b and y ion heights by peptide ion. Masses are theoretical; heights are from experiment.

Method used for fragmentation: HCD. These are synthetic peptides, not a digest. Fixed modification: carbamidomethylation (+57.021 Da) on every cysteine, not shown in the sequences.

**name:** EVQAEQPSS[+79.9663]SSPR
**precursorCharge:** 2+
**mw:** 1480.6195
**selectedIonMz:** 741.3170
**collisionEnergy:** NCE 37
# mz	Int.	assignment
175.119	30	y1
229.118	6	b2
272.172	100	y2
357.177	24	b3
399.163	4	y7++
428.214	15	b4
557.257	4	b5
613.234	3	y5
797.319	44	y7
1054.420	6	y9
1125.457	10	y10

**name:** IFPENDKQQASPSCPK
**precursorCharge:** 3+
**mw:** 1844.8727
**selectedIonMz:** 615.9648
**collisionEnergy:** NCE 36
# mz	Int.	assignment
147.113	19	y1
244.166	92	y2
261.160	27	b2
294.644	11	y5++
404.196	26	y3
491.228	13	y4
565.785	12	y10++
588.281	100	y5
623.298	5	y11++
675.313	66	y6
680.320	23	y12++
744.841	14	y13++
746.350	50	y7
793.367	43	y14++
874.409	37	y8
1002.467	24	y9
1130.562	12	y10

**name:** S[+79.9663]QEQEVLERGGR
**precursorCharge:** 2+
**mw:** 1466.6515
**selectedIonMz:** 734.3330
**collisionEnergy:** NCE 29
# mz	Int.	assignment
175.119	9	y1
289.162	7	y3
393.733	14	y7++
445.263	19	y4
458.254	6	y8++
522.283	40	y9++
586.805	37	y10++
650.834	100	y11++
687.390	9	y6
786.458	8	y7
915.501	5	y8

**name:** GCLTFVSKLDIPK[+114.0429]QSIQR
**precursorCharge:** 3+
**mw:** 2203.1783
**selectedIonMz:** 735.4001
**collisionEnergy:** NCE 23
# mz	Int.	assignment
175.119	5	y1
218.059	24	b2
303.178	3	y2
331.143	15	b3
416.262	1	y3
432.191	12	b4
485.775	100	y7++
503.294	5	y4
542.317	20	y8++
579.260	5	b5
617.829	5	b11++
631.352	7	y5
678.328	12	b6
763.936	30	y12++
787.424	3	b13++
813.470	39	y13++
851.453	4	b14++
873.490	5	y6
887.005	53	y14++
893.455	4	b8
937.528	78	y15++
970.543	39	y7
994.070	40	y16++
1121.566	17	b10
1234.650	28	b11
1311.738	2	y10

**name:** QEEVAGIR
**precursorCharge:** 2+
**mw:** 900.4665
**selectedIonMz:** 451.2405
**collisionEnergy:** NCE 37
# mz	Int.	assignment
175.119	41	y1
258.108	4	b2
288.203	5	y2
345.224	41	y3
387.151	3	b3
416.262	100	y4
515.330	46	y5
644.373	55	y6
773.415	12	y7